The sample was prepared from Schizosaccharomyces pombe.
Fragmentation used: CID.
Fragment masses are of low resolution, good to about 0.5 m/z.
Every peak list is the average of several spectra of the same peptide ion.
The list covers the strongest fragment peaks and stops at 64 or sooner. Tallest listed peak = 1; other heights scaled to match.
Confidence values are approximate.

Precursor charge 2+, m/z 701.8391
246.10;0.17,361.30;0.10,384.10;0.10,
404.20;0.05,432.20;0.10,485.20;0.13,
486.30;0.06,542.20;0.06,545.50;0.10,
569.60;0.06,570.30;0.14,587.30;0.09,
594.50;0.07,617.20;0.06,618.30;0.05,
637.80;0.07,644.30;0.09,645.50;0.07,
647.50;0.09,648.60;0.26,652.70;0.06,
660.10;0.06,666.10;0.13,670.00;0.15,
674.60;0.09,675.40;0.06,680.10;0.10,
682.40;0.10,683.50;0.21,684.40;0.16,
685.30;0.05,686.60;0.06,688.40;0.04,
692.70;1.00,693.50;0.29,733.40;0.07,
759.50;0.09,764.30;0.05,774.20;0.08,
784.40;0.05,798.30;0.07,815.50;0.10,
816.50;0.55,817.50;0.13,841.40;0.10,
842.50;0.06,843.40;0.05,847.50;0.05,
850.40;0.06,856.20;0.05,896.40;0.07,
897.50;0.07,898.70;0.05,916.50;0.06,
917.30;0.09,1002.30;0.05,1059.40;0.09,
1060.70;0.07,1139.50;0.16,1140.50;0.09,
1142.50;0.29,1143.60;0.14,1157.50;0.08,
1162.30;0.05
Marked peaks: [(246.10, "y2"), (361.30, "y3"), (384.10, "b4-NH3"), (432.20, "y4"), (545.50, "y5"), (570.30, "b5-NH3"), (587.30, "b5"), (594.50, "y11²⁺"), (637.80, "y12²⁺"), (644.30, "y6 or b6"), (692.70, "precursor-H2O²⁺"), (759.50, "y7"), (798.30, "y8-H2O"), (816.50, "y8"), (817.50, "y8 13C"), (841.40, "b8-NH3"), (842.50, "b8-NH3 13C"), (1059.40, "y10"), (1139.50, "b11-H2O"), (1157.50, "b11")]
Plausible peptides:
1. QSQGWGDVLADAR - very high
Matched intensity: 45% | Source protein: Putative ATP-dependent RNA helicase ucp12 (ucp12, O94536)